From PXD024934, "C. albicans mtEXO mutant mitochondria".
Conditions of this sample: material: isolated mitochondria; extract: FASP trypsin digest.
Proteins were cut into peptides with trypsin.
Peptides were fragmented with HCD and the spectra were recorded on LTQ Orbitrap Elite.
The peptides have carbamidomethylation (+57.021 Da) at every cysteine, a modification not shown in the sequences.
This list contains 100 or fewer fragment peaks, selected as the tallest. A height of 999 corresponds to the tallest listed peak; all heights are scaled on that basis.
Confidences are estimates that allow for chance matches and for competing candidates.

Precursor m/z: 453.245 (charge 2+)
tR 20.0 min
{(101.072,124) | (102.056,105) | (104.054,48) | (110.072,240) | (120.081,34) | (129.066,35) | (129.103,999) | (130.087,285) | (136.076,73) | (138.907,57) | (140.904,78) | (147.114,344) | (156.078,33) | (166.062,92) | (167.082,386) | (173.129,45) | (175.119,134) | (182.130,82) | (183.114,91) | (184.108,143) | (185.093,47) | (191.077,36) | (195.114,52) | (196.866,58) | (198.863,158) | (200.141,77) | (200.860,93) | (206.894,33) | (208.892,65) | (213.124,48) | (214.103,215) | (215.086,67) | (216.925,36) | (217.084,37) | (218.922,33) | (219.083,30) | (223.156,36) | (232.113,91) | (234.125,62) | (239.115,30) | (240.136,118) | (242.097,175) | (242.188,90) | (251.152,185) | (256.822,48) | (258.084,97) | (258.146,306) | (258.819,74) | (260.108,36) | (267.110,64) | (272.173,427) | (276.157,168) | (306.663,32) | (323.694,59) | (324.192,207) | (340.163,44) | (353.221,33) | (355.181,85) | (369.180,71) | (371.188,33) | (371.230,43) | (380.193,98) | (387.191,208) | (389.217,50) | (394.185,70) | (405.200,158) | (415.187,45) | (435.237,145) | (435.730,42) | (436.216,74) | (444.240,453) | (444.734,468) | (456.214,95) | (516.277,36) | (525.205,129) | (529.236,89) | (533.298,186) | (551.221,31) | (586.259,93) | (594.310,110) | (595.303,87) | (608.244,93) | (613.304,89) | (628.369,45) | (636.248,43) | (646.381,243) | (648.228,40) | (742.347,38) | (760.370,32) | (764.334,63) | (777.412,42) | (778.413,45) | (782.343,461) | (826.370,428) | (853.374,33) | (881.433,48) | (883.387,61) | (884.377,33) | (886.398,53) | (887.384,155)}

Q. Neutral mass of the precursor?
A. 904.475 Da [(m/z − 1.00728) × 2].

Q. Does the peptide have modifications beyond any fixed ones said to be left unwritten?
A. None to report.

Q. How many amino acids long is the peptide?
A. It contains 7 residues.

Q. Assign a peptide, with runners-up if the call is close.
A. QMLKEEK (secure)

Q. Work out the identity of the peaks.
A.
101.072 → a1
102.056 → E immonium
104.054 → M immonium
129.103 → y1-H2O
130.087 → y1-NH3
147.114 → y1
232.113 → a2
242.097 → b2-H2O
251.152 → b4^2+
258.146 → y2-H2O
260.108 → b2
276.157 → y2
306.663 → b5-H2O^2+
323.694 → y5^2+
353.221 → int(LKE-H2O)
355.181 → b3-H2O
371.188 → b6-H2O^2+
371.230 → int(LKE)
380.193 → b6^2+
387.191 → y3-H2O
389.217 → y6^2+
405.200 → y3
444.240 → p-H2O^2+
444.734 → p-NH3^2+
533.298 → y4
613.304 → b5-NH3
628.369 → y5-H2O
646.381 → y5
742.347 → b6-NH3

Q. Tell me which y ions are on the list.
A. y1, y2, y3, y4, y5 and y6.

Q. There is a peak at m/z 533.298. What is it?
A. Identity of m/z 533.298: y4 - the last 4 residues (KEEK), charge 1+.

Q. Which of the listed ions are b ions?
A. b2, b4 and b6.

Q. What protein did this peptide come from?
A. Long-chain fatty acid-CoA ligase (FAA4, A0A1D8PU56), residues 606 to 612.